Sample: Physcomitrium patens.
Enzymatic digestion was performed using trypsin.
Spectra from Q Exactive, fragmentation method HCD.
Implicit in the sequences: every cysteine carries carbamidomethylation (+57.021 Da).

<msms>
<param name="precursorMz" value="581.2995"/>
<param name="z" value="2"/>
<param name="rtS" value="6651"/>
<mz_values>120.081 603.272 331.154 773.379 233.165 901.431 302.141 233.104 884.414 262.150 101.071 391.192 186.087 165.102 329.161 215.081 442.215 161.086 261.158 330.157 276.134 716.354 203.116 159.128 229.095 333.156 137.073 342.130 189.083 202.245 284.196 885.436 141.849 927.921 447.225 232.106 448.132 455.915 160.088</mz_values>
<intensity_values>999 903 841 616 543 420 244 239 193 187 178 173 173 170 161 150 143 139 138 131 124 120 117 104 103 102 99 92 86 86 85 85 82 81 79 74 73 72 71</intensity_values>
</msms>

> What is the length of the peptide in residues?
Residues: 10.

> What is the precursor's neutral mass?
1160.584 Da [(m/z − 1.00728) × 2].

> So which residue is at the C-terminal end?
R = arginine.

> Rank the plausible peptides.
LFQGLPDESR (prob. 99%)

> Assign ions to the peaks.
- 262.150: y2
- 391.192: y3
- 603.272: y5
- 302.141: y5^2
- 716.354: y6
- 773.379: y7
- 901.431: y8
- 261.158: b2
- 884.414: y8-NH3
- 442.215: y8-H2O^2
- 233.165: a2
- 186.087: int(QG)
- 276.134: int(FQ)
- 333.156: int(FQG)
- 342.130: int(PDE)
- 101.071: imm. Q
- 120.081: imm. F

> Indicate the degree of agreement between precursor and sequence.
Calculated m/z 581.2986 implies an error of +1.6 ppm.

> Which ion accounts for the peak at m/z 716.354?
At m/z 716.354 the ion is y6, which denotes the last 6 residues (LPDESR), charge 1+.